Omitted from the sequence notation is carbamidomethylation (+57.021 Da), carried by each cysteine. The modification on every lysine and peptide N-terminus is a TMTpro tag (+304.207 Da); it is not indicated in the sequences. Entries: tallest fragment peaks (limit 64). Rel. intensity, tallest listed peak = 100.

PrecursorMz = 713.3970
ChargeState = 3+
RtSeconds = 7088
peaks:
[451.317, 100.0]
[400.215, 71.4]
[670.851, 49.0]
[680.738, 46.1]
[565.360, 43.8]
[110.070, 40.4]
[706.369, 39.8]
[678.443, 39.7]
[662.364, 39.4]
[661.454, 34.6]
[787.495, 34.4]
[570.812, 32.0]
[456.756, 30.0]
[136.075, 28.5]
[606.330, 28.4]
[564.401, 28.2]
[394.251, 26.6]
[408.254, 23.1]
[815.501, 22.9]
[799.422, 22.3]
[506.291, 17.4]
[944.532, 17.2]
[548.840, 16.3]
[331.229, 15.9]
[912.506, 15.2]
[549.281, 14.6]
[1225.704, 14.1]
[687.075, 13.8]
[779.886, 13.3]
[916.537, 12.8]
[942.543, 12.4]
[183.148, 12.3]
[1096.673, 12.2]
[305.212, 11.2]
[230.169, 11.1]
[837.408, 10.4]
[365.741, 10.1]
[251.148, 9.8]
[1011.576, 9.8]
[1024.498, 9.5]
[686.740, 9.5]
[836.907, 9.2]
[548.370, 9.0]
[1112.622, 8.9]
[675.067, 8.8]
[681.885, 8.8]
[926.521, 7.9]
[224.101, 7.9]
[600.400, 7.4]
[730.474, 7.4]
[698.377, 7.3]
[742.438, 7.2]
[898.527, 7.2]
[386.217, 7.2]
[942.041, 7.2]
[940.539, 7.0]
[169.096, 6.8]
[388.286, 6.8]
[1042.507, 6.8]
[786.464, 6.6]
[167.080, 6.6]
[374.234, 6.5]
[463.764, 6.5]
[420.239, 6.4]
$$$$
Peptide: S[+79.9663]LLGESAPALHLNK
Assignment confidence: 0.95
Modified residues: phosphorylation on S1 | Molecular formula: C80[13C]14H159N20[15N]4O29P | Monoisotopic mass: 2137.1794 Da | Cleavages seen: 6 of 13 | Observed mass: 2137.169 Da
Labelled peaks: 451.317 y1 | 565.360 y2 | 678.443 y3 | 815.501 y4 | 408.254 y4^2+ | 1096.673 y7 | 548.840 y7^2+ | 698.377 b3 | 1042.507 b7 | 600.400 b3-98 | 786.464 b5-98 | 944.532 b7-98 | 1024.498 b7-18 | 1112.622 b9-98 | 1225.704 b10-98 | 681.885 b11-98^2+ | 680.738 precursor-98^3+ | 110.070 Imm-H | 305.212 cleaved tag

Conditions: The sample: fraction: 1. Enzyme used for proteolysis: trypsin. Spectra were acquired by HCD fragmentation.